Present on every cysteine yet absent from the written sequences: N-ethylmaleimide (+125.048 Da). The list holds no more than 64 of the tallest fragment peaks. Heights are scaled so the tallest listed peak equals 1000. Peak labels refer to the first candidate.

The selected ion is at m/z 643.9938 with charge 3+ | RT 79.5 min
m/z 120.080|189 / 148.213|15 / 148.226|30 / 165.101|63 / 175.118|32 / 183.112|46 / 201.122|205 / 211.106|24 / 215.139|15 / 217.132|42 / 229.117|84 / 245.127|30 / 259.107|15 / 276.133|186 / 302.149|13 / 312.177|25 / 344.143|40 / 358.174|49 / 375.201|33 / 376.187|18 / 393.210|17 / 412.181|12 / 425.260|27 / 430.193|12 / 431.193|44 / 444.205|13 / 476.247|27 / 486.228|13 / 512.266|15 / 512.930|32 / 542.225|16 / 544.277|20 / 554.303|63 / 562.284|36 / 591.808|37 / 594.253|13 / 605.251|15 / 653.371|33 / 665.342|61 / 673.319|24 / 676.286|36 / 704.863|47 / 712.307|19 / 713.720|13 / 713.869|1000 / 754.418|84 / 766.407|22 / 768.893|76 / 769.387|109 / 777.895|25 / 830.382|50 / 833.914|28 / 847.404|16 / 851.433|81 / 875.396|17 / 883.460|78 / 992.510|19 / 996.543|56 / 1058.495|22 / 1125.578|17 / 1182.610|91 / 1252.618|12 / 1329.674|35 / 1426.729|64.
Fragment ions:
mz,ion
175.118,y1 +R
312.177,y2 +H
425.260,y3 +L
554.303,y4 +E
653.371,y5 +V
754.418,y6 +T
883.460,y7 +E
996.543,y8 +L
1125.578,y9 +E
1182.610,y10 +G
591.808,y10^2
1329.674,y11 +F
665.342,y11^2
1426.729,y12 +P
713.869,y12^2
777.895,y13^2 +Q
851.433,y14^2 +F
229.117,b2 +EV
376.187,b3 +F
704.863,y12-H2O^2
768.893,y13-H2O^2
769.387,y13-NH3^2
211.106,b2-H2O
358.174,b3-H2O
486.228,b4-H2O
201.122,a2
217.132,internal PF-CO
245.127,internal PF
276.133,internal FQ
302.149,internal PFG
375.201,internal VFQ
431.193,internal PFGE
544.277,internal PFGEL
673.319,internal PFGELE
120.080,immonium F
Matches:
#1 EVFQPFGELETVELHR [near certain, 99%]
Mods: none
Molecular formula: C88H132N22O27
Calculated monoisotopic mass: 1928.9632 Da
Backbone bonds with an ion: 14 of 15
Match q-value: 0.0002
Neutral mass: 1928.960 Da
Order not fixed by the main ion series: E1-V2

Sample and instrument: Species listed for the study: Yarrowia lipolytica and Rhodotorula toruloides. Proteins were cut into peptides with trypsin. Fragmentation | HCD.